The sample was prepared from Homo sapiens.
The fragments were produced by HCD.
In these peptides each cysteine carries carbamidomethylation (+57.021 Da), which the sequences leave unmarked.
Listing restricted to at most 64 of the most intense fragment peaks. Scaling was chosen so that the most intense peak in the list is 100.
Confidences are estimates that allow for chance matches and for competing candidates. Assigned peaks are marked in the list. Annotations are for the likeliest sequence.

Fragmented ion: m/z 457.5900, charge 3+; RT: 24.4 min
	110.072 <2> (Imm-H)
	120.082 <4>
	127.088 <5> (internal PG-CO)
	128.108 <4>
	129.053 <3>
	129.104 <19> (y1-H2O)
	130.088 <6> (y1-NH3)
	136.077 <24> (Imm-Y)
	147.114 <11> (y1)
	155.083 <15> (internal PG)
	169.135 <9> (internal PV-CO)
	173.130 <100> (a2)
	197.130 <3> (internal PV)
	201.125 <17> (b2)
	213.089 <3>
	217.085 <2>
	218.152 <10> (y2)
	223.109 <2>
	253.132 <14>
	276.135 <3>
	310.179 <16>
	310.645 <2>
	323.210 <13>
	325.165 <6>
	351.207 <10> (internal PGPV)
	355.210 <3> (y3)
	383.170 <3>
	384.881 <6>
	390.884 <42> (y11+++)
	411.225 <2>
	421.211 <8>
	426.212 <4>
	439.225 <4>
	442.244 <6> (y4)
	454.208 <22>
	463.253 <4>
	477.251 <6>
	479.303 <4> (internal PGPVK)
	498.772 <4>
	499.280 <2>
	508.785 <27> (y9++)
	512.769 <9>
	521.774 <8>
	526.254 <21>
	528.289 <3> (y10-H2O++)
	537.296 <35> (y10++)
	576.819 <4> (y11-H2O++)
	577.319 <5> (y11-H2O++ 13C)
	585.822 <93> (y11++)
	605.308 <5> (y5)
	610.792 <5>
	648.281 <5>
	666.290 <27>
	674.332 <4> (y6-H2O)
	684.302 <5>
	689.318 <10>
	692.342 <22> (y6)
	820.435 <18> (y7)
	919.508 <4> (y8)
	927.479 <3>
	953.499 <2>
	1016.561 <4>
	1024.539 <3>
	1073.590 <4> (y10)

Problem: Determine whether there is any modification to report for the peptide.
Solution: No modifications to list.

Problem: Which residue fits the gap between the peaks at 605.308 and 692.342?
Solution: With a residue mass of 87.032, serine (S) matches the gap of 87.034.

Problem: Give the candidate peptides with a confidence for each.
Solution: SLPGPVKSYSHAK 0.99